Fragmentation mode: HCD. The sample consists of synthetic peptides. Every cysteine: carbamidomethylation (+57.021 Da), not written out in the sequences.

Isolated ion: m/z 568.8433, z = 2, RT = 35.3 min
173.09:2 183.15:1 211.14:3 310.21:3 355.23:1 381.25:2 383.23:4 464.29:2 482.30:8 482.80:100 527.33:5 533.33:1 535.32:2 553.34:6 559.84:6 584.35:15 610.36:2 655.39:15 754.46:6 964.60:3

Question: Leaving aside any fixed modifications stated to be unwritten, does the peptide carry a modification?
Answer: The answer is no.

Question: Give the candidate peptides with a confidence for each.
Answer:
#1 ATPLVAGPAALR | confident

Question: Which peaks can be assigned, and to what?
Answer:
mz,ion
482.80,y(10)^2
655.39,y(7)
584.35,y(6)
482.30,b(5)
754.46,y(8)
553.34,b(6)
559.84,p-H2O^2
527.33,y(5)
383.23,b(4)
310.21,internal PLV
211.14,internal PL
964.60,y(10)
173.09,b(2)
381.25,internal PLVA
535.32,b(6)-H2O
610.36,b(7)
464.29,b(5)-H2O
355.23,a(4)
183.15,internal PL-CO
533.33,y(11)^2

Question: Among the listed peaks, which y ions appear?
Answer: y5, y6, y7, y8, y10 and y11.

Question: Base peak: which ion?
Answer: It is y(10)^2 at m/z 482.80: the last 10 residues (PLVAGPAALR), charge 2+.